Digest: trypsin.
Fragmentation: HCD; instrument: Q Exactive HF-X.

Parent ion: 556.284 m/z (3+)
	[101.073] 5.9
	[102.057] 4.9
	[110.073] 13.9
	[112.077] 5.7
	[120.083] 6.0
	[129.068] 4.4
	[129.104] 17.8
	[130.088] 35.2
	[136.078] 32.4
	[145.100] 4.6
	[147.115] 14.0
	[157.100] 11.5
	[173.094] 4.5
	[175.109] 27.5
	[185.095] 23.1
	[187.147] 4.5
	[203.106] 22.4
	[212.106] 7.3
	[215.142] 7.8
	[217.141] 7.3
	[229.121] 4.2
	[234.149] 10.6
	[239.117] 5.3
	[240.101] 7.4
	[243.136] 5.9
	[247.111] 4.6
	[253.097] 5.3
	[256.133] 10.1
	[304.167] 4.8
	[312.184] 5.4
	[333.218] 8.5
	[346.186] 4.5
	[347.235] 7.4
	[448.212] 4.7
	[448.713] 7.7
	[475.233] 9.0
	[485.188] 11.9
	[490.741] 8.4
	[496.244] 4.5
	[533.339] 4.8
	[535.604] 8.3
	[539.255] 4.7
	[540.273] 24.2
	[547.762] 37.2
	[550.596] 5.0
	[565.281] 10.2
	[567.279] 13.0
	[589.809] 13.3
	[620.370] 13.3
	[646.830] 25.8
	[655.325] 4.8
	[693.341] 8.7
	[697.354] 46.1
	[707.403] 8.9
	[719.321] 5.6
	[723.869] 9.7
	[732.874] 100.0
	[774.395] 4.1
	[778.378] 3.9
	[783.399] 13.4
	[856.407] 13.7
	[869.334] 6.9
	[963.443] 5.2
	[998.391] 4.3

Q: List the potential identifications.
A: TTATNVVAYRDENGR
Confidence: confident, 99%
Lower-ranked matches: -

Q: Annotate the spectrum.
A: imm E 102.057; imm Y 136.078; internal TA-CO 145.100; internal TA 173.094; a2 175.109; b2-H2O 185.095; b2 203.106; b3-H2O 256.133; y3 346.186; y4 475.233; y8^2 490.741; y9^2 540.273; y10^2 589.809; y11^2 646.830; y12^2 697.354; y13-H2O^2 723.869; y13^2 732.874; y14-H2O^2 774.395; y14^2 783.399; y8-NH3 963.443

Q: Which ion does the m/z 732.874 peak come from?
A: Peak m/z 732.874 -> y13^2: the last 13 residues (ATNVVAYRDENGR), charge 2+.